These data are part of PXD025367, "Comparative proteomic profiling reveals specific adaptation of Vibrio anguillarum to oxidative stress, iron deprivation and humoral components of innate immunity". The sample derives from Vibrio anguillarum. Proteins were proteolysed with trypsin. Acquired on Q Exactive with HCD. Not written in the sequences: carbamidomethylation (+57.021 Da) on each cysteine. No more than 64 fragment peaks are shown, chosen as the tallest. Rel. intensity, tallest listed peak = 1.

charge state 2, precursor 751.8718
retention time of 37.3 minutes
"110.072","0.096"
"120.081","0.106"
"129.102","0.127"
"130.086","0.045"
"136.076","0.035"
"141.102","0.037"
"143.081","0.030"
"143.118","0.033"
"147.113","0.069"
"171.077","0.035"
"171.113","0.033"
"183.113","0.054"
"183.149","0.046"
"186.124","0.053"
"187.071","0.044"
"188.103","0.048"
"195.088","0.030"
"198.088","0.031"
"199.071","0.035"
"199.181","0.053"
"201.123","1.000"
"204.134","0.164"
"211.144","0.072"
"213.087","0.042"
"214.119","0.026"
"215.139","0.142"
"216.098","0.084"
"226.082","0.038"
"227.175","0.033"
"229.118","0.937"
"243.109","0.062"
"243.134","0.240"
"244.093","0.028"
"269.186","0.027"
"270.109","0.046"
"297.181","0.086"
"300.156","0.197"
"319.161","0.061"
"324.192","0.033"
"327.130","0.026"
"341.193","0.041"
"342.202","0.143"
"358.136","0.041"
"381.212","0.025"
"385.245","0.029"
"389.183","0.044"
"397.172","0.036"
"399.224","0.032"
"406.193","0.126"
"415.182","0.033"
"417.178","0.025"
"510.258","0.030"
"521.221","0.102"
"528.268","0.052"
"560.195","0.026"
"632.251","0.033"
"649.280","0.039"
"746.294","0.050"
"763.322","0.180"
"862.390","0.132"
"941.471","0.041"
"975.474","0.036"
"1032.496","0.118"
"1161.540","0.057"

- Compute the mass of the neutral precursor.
  The expression (m/z − 1.00728) × 2 evaluates to 1501.729 Da.

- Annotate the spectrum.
  147.113 → y_1 +K
204.134 → y_2 +G
319.161 → y_3 +D
406.193 → y_4 +S
521.221 → y_5 +D
649.280 → y_6 +Q
763.322 → y_7 +N
862.390 → y_8 +V
975.474 → y_9 +L
1032.496 → y_10 +G
1161.540 → y_11 +E
229.118 → b_2 +DL
342.202 → b_3 +L
528.268 → b_5 +EG
129.102 → y_1-H2O
130.086 → y_1-NH3
186.124 → y_2-H2O
632.251 → y_6-NH3
746.294 → y_7-NH3
324.192 → b_3-H2O
510.258 → b_5-H2O
201.123 → a_2
143.118 → int GL-CO
171.113 → int GL
187.071 → int EG
199.181 → int LL-CO
214.119 → int VN
215.139 → int LE-CO
216.098 → int QD-CO
227.175 → int LL
243.109 → int NQ
243.134 → int LE
244.093 → int QD
300.156 → int LEG
358.136 → int NQD
399.224 → int EGLV

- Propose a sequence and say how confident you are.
  DLLEGLVNQDSDGK
Assignment confidence: 99%
Other contenders: -